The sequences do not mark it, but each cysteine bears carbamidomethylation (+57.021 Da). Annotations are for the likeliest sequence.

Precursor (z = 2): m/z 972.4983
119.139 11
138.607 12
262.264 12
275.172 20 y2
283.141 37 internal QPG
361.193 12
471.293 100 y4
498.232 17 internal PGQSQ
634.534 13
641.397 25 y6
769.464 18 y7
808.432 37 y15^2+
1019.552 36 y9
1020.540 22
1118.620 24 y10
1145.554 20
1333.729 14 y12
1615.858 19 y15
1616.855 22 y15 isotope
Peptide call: EAQPGQSQVSYQGLPVQK
ID confidence: probable, 90%
Modifications: none
Elemental formula: C84H134N24O29
Calculated mass: 1942.9749 Da
Error: +3.7 ppm
Explained intensity: 79%
Cleavages seen: 8 of 17
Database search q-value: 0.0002
Protein match: Latent-transforming growth factor beta-binding protein 1 (LTBP1, Q14766)
Species: Homo sapiens
Order not fixed by the main ion series: E1-Q3, P4-Q6, S7-Q8, S10-Y11, G13-L14, P15-V16, Q17-K18

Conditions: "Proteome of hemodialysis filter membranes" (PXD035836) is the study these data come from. The origin of the sample is Homo sapiens. Recorded for this sample: material: hemodialysis membrane eluate; clinical group: end stage renal disease; treatment: hemodialysis; extract: chaotropic buffer elution; time: day 5; method: Orbitrap Exploris 480 with FAIMS. Protease: trypsin. Peptides were fragmented with HCD.